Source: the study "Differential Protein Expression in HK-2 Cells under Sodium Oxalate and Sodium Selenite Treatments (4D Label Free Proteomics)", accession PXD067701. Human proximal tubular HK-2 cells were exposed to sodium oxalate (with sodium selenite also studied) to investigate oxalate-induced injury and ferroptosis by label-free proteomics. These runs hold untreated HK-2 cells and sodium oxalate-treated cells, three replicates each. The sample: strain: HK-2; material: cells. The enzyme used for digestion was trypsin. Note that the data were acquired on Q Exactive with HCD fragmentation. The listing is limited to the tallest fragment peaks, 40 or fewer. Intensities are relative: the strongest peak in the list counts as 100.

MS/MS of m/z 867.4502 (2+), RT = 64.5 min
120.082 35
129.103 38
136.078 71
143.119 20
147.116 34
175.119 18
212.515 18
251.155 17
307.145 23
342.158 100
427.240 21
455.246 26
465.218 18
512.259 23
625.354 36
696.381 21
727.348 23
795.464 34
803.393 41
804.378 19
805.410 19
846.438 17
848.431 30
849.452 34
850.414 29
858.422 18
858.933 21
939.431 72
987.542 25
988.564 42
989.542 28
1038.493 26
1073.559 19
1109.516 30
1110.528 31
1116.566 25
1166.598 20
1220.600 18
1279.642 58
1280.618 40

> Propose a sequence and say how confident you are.
FGHIGIAVPDVYSAC(cam)K (almost certain, 99%)

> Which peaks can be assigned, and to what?
342.158 is b3, 939.431 is y8, 136.078 is immonium Y, 1279.642 is y12, 129.103 is y1-H2O, 625.354 is b6, 120.082 is immonium F, 795.464 is b8, 147.116 is y1, 1110.528 is y10+i, 1109.516 is y10, 989.542 is b10-H2O, 455.246 is b4, 1038.493 is y9, 727.348 is y6, 307.145 is y2, 512.259 is b5, 696.381 is b7, 858.933 is precursor-NH3(2+), 858.422 is precursor-H2O(2+), 465.218 is y4